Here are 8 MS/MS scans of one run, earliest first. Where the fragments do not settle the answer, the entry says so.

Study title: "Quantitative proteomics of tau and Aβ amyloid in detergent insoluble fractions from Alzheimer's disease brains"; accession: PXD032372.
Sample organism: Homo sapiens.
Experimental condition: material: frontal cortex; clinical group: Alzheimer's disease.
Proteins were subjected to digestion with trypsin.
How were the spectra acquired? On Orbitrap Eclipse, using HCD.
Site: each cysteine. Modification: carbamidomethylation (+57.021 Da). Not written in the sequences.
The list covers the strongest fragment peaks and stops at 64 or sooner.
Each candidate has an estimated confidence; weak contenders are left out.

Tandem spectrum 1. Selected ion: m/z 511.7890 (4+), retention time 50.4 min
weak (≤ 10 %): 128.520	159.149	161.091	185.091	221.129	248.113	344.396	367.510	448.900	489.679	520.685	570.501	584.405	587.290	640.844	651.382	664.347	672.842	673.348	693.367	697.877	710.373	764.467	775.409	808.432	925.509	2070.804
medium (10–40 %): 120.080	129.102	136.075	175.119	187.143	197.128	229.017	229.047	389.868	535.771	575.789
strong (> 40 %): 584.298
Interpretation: VKPTPQLLPPTERPMSPR - 0.90
Mods: none; Mass error: -1.5 ppm; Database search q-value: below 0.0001
Fragment assignments: {"175.119": "y1", "587.290": "y5", "535.771": "y9++", "584.298": "y10++", "389.868": "y10+++", "640.844": "y11++", "651.382": "b6", "764.467": "b7", "575.789": "y10-NH3++", "185.091": "int. SP"}

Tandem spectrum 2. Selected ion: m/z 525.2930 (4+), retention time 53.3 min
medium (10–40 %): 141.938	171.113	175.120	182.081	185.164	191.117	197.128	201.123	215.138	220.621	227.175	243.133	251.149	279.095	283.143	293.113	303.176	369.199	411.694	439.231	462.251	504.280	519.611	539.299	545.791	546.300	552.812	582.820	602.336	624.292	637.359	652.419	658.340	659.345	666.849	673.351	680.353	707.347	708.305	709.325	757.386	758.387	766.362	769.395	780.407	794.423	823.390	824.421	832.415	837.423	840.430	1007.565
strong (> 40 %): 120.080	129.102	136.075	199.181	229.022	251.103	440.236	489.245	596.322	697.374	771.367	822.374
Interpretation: VKAPVHFVEPLSPTGVAGHR - 0.90
Mods: none; Mass error: -2.6 ppm; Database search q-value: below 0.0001
Fragment assignments: {"175.120": "y1", "369.199": "y3", "440.236": "y4", "220.621": "y4++", "539.299": "y5", "596.322": "y6", "697.374": "y7", "794.423": "y8", "546.300": "y11++", "1007.565": "b9", "504.280": "b9++", "552.812": "b10++", "680.353": "y7-NH3", "120.080": "F immonium"}

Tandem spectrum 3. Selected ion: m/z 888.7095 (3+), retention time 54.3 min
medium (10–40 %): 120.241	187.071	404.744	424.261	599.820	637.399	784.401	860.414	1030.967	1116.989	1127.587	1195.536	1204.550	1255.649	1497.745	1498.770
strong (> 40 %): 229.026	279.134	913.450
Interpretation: ADASSGDWDTENCQTLETQAAHTR - 0.90
Mods: only the fixed ones; Mass error: -3.3 ppm; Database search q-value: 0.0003
Fragment assignments: {"784.401": "y7", "913.450": "y8", "1127.587": "y10", "1255.649": "y11", "1030.967": "y17++", "1116.989": "y19++", "187.071": "b2"}

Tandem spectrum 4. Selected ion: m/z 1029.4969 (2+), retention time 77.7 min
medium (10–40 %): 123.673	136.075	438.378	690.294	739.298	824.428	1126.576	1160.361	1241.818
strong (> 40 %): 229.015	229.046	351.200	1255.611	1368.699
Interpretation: GTLSDSEIETNSATSTIFGK - 0.60
Fragment assignments: {"351.200": "y3", "1126.576": "y11", "1255.611": "y12", "1368.699": "y13", "690.294": "b7"}

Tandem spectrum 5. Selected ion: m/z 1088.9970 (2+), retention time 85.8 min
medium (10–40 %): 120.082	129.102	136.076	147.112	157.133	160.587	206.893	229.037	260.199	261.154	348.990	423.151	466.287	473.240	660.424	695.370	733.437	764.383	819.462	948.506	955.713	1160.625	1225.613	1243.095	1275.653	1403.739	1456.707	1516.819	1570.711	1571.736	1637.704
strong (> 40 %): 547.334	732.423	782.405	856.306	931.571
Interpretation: ALDSGYDTENYESPEFVLK - 0.90
Mods: none; Mass error: -2.5 ppm; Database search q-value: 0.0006
Fragment assignments: {"147.112": "y1", "260.199": "y2", "732.423": "y6", "819.462": "y7", "948.506": "y8", "1225.613": "y10", "1570.711": "y13", "129.102": "y1-H2O", "157.133": "a2", "423.151": "int. DSGY", "473.240": "int. PEFV", "120.082": "F immonium", "136.076": "Y immonium"}

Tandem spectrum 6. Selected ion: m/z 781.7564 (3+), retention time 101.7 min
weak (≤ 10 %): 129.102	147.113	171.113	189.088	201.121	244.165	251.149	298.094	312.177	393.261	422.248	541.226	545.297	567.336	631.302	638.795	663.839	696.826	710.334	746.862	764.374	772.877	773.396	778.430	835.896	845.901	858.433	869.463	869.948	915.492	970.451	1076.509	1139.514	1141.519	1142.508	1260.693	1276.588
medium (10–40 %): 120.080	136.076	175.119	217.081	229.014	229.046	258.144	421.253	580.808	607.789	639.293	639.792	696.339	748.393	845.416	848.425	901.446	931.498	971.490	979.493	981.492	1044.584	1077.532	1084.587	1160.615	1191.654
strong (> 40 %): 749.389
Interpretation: RQGLETYLQAVILENEELPK - 0.90
Mods: none; Mass error: -0.3 ppm; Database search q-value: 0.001
Fragment assignments: {"147.113": "y1", "244.165": "y2", "1084.587": "y9", "848.425": "b7", "1160.615": "b10", "580.808": "b10++", "129.102": "y1-H2O", "136.076": "Y immonium"}

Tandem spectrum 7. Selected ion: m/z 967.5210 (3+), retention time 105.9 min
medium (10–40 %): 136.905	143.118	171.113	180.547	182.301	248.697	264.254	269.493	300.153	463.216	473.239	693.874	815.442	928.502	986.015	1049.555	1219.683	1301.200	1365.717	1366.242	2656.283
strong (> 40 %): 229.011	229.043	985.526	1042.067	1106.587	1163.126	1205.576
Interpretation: AVEYLLELNNIIESQQQLLETQRR - 0.90
Mods: none; Mass error: +0.3 ppm; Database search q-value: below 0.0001
Fragment assignments: {"693.874": "y11++", "928.502": "y15++", "985.526": "y16++", "1042.067": "y17++", "1106.587": "y18++", "1163.126": "y19++", "1219.683": "y20++", "1301.200": "y21++", "1365.717": "y22++", "171.113": "b2", "300.153": "b3", "463.216": "b4", "143.118": "a2"}

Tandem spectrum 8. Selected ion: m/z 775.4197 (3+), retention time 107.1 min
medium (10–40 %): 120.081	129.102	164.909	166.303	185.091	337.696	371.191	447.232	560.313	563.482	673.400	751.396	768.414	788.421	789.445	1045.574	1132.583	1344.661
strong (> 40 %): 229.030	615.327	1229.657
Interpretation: QLEVINAIVDPSGSLDLLTGNR - 0.90
Mods: none; Mass error: -0.5 ppm; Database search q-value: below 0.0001
Fragment assignments: {"447.232": "y4", "560.313": "y5", "673.400": "y6", "788.421": "y7", "1045.574": "y10", "1132.583": "y11", "1229.657": "y12", "615.327": "y12++", "1344.661": "y13", "371.191": "b3", "768.414": "b7", "751.396": "b7-NH3", "185.091": "int. PS"}